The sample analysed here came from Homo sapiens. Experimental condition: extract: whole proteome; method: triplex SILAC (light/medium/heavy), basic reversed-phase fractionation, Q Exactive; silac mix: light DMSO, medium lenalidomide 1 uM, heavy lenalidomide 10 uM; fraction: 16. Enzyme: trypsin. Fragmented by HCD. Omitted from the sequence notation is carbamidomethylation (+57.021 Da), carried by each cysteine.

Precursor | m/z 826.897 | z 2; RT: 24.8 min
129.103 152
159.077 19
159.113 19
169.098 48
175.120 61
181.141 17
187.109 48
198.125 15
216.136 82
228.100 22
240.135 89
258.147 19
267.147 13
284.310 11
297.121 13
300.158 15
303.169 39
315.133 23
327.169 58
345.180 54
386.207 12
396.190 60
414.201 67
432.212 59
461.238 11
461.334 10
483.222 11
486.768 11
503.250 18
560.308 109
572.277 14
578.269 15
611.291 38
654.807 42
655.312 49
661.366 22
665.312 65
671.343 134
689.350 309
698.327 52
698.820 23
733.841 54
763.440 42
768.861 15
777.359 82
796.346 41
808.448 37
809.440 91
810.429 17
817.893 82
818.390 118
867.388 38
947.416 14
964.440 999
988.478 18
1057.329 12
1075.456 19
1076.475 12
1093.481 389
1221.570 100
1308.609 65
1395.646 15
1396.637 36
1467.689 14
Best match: VSASSKEPAMSMNSAR (very high)
Calculated mass: 1651.7658 Da | Bond coverage: 12 of 15
Fragment ions: 964.440 y_9, 1093.481 y_10, 689.350 b_7, 671.343 b_7-18, 818.390 prec-17^2, 560.308 b_6, 1221.570 y_11, 240.135 b_3-18, 216.136 int SK, 777.359 y_15^2, 817.893 prec-18^2, 414.201 b_5-18, 665.312 y_6, 1308.609 y_12, 175.120 y_1, 432.212 b_5, 327.169 b_4-18, 733.841 y_14^2, 345.180 b_4, 698.327 y_13^2, 655.312 y_12^2 M+1, 187.109 b_2, 169.098 b_2-18, 654.807 y_12^2, 796.346 y_7, 303.169 int SSK, 867.388 y_8, 611.291 y_11^2, 159.113 a_2, 258.147 b_3, 1075.456 y_10-18, 159.077 int SA, 988.478 b_10, 1395.646 y_13, 198.125 int SK-18, 578.269 y_5, 947.416 y_9-17